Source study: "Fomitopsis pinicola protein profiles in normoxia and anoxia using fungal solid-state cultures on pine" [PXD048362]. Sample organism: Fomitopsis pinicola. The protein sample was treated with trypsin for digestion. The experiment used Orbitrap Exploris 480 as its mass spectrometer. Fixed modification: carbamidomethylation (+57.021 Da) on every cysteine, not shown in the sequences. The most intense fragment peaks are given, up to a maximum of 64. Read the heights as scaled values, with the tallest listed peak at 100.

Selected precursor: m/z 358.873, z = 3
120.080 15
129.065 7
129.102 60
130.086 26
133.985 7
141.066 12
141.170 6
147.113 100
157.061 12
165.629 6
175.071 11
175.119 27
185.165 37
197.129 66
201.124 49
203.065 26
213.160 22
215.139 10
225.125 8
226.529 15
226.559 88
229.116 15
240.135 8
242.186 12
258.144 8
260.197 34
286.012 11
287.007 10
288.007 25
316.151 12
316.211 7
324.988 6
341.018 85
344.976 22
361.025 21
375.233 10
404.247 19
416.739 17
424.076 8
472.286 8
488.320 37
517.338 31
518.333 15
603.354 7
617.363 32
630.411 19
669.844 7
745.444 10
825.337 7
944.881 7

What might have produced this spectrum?
ELSDIIKEK - almost certain, 99%

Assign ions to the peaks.
y1-H2O+ 129.102; y1-NH3+ 130.086; y1+ 147.113; a2+ 215.139; b2-H2O+ 225.125; y2-H2O+ 258.144; LSD internal 316.151; y3+ 404.247; y7++ 416.739; y4+ 517.338; y5+ 630.411; y6+ 745.444

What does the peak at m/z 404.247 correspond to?
The signal at m/z 404.247 corresponds to y3+, namely the last 3 residues (KEK), charge 1+.

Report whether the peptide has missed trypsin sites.
1 skipped, after K7.

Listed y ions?
y1, y3, y4, y5, y6 and y7.